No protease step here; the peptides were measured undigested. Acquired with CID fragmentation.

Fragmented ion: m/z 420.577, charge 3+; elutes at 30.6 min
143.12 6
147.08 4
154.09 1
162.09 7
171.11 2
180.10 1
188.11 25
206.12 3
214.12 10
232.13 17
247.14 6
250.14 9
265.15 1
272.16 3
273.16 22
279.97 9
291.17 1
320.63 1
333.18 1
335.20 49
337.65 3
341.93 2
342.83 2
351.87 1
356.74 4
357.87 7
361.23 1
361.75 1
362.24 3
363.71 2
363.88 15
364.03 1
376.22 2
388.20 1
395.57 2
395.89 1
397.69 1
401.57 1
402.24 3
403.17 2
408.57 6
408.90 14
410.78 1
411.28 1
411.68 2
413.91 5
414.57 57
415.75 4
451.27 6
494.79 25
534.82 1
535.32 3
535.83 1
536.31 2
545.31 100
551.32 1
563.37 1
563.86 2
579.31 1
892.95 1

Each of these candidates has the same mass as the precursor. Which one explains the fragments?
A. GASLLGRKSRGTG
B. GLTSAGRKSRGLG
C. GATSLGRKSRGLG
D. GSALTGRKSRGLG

The answer is GLTSAGRKSRGLG, option B. Ion matches (b and y): 0 for A, 8 for B, 3 for C and 3 for D.

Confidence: confident, 99%
Annotated peaks: {"143.12": "a2+", "171.11": "b2+", "272.16": "b3+", "363.88": "y11+++", "402.24": "y4+", "414.57": "p-H2O+++", "415.75": "y8++", "451.27": "y9++", "494.79": "y10++", "536.31": "b11++", "545.31": "y11++"}